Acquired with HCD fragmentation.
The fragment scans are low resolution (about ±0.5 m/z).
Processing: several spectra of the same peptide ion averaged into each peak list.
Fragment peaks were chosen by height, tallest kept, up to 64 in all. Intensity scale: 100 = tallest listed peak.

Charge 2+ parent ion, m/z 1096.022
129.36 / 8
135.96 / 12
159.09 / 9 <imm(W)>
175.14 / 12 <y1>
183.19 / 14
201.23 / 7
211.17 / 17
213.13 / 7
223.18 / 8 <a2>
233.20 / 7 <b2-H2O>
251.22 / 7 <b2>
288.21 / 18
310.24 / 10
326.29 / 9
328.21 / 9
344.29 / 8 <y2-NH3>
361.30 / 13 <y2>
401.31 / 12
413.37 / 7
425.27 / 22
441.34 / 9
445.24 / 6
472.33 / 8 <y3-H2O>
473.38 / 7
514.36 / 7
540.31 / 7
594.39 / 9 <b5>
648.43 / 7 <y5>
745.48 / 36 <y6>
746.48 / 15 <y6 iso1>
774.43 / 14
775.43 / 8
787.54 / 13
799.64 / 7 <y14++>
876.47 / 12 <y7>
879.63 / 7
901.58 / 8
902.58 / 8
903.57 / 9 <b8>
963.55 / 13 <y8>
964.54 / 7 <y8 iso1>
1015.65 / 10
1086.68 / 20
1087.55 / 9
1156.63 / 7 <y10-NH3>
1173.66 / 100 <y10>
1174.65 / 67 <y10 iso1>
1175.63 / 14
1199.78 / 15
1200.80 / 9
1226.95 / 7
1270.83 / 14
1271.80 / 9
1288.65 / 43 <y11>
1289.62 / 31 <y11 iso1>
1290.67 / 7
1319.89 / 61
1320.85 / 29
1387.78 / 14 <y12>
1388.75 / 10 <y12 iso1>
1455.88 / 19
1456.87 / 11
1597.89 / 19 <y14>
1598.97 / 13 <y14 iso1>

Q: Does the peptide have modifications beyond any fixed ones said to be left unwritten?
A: Nope.

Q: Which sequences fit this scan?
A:
1. YSIDDPLVDPLSMPASEWR: near certain

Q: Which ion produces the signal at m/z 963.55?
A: m/z 963.55 is identified as y8, representing the last 8 residues (SMPASEWR), charge 1+.